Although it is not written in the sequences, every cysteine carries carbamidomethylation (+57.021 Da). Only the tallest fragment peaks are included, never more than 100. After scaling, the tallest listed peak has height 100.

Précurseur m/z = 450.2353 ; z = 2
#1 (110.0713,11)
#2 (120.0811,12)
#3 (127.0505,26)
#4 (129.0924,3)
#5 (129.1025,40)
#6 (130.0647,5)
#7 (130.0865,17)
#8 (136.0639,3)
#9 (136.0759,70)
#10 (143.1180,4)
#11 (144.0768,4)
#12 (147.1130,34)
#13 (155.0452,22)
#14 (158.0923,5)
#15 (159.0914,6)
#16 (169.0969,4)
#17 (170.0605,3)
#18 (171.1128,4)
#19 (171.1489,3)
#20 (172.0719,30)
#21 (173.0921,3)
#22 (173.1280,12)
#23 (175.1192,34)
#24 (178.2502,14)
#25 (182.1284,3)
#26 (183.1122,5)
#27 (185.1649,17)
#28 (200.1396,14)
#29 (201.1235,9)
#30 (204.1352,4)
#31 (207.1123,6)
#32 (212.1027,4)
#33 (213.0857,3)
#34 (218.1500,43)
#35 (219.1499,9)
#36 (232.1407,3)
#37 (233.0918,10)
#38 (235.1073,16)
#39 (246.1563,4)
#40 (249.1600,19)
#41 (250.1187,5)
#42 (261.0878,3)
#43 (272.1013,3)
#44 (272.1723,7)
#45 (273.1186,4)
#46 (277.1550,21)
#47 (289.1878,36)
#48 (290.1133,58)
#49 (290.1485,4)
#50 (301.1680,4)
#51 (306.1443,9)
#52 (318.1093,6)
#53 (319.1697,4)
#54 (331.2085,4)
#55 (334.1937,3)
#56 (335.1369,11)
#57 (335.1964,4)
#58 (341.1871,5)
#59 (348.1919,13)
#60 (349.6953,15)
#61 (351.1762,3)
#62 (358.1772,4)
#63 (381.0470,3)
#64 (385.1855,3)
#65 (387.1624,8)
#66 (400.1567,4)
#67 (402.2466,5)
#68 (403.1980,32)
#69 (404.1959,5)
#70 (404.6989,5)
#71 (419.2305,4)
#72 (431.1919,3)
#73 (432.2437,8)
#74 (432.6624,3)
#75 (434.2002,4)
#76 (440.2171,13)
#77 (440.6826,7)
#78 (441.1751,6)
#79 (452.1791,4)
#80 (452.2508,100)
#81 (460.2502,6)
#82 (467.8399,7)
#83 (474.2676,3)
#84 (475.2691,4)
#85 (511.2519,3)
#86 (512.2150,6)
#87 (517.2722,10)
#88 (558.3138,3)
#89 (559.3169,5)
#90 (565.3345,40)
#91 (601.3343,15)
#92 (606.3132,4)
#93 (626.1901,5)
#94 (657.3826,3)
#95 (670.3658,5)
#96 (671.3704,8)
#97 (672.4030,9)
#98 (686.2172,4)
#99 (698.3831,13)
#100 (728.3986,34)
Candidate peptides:
1. GNYLYAAK: 0.99
Molecular formula: C42H62N10O12
Theoretical neutral mass: 898.4549 Da
Intensity explained: 47%
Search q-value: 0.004
Precursor neutral mass: 898.456 Da
Stretches of unproven order: G1-N2
Peak annotations:
  129.1025 y1-H2O
  130.0865 y1-NH3
  136.0759 immonium Y
  144.0768 a2
  147.1130 y1
  155.0452 b2-NH3
  172.0719 b2
  200.1396 y2-H2O
  201.1235 y2-NH3
  218.1500 y2
  289.1878 y3
  306.1443 int. YAA
  318.1093 b3-NH3
  335.1369 b3
  348.1919 int. LYA
  419.2305 int. LYAA
  431.1919 b4-NH3
  440.2171 int. YLY
  452.2508 y4
  511.2519 int. YLYA
  565.3345 y5
  728.3986 y6

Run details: The sample originates from Moorella thermoacetica ATCC 39073. Experimental condition: strain: ATCC 39073. Proteolysis: trypsin. Instrument: Orbitrap Fusion Lumos, HCD.